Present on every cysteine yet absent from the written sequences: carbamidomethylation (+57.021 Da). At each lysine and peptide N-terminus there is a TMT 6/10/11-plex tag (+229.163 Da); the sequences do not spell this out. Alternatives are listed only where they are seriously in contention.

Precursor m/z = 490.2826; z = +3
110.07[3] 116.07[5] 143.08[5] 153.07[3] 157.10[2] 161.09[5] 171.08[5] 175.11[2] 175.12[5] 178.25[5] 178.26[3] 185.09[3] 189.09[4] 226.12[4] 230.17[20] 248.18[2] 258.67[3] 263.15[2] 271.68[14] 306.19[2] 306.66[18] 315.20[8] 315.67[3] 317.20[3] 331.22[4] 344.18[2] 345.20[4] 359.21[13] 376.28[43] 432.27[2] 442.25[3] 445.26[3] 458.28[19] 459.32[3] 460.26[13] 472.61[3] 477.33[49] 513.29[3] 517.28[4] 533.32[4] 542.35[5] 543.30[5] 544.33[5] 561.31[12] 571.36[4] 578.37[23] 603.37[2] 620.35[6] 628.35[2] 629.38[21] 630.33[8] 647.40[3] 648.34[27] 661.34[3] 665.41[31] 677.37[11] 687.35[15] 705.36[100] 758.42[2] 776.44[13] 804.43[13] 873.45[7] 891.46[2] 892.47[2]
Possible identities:
  ETTSGVSTTK (firm)
PTMs: only the fixed ones
Elemental formula: C56[13C]8H111N13[15N]2O23
Precursor error: +5.0 ppm
Intensity explained: 71%
Protein: Putative cell wall binding repeat 2-containing protein (Dhaf_4483, B8FWI6)
Location: 484-493
Protein's organism: Desulfitobacterium hafniense
Termini: one end was not made by the enzyme
Order taken from the database: none
Peak labels: GV internal 157.10; TS-CO internal 161.09; TS-H2O internal 171.08; TS internal 189.09; tag ion 230.17; a1 331.22; b1 359.21; y1 376.28; a2 432.27; b2-H2O 442.25; y2-H2O 459.32; b2 460.26; y2 477.33; a3 533.32; b3-H2O 543.30; b3 561.31; y3 578.37; a4 620.35; b4-H2O 630.33; y4-H2O 647.40; b4 648.34; y4 665.41; a5 677.37; b5-H2O 687.35; b5 705.36; a6 776.44; b6 804.43; b7-H2O 873.45; b7 891.46

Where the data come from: The specimen is from Desulfitobacterium hafniense DCB-2. Experimental condition: strain: DCB-2; material: cells; extract: OFF-Gel peptide fraction; fraction: 04. enzyme=trypsin. Instrument and fragmentation method: Orbitrap Fusion Lumos, HCD.